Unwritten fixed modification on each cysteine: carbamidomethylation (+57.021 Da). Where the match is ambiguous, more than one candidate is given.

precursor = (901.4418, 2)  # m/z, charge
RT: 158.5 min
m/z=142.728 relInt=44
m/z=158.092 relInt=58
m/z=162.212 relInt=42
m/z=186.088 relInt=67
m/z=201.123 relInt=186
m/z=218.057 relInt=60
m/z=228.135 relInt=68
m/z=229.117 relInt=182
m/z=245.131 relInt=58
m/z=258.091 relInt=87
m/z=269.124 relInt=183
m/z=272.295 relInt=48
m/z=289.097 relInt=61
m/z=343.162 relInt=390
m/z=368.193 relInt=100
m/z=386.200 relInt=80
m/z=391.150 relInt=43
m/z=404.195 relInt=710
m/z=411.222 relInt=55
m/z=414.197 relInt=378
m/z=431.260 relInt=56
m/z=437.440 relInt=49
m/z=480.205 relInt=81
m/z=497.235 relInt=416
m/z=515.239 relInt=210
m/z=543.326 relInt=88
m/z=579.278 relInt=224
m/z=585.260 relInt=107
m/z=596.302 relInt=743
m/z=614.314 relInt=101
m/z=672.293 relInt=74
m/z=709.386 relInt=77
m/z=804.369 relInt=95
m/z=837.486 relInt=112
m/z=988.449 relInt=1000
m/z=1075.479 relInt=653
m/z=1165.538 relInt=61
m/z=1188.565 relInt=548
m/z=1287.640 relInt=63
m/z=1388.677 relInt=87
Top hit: DLNATVISPSGNTQPCK
Confidence in the match: 0.99
Precursor error: +0.8 ppm | Backbone bonds with an ion: 9 of 16 | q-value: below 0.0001 | Residues the ladder does not order: D1-L2, P9-S10, G11-Q14, P15-K17
Marked peaks: 158.092 [internal NA-CO], 186.088 [internal NA], 201.123 [a2+], 228.135 [internal LN], 229.117 [b2+], 258.091 [internal PC], 343.162 [b3+], 386.200 [a4+], 404.195 [y3+], 414.197 [b4+], 497.235 [b5-H2O+], 515.239 [b5+], 585.260 [internal PSGNTQ], 596.302 [b6-H2O+], 614.314 [b6+], 709.386 [b7-H2O+], 804.369 [y7+], 988.449 [y9+], 1075.479 [y10+], 1188.565 [y11+], 1287.640 [y12+], 1388.677 [y13+]

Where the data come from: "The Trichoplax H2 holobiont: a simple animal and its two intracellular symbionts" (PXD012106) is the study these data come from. Derived from Trichoplax sp. H2. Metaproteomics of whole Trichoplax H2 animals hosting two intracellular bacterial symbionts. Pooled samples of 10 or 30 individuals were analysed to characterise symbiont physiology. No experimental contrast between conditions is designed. The sample: material: whole animals. Proteolysis: trypsin. Acquisition details: instrument Q Exactive, fragmentation HCD.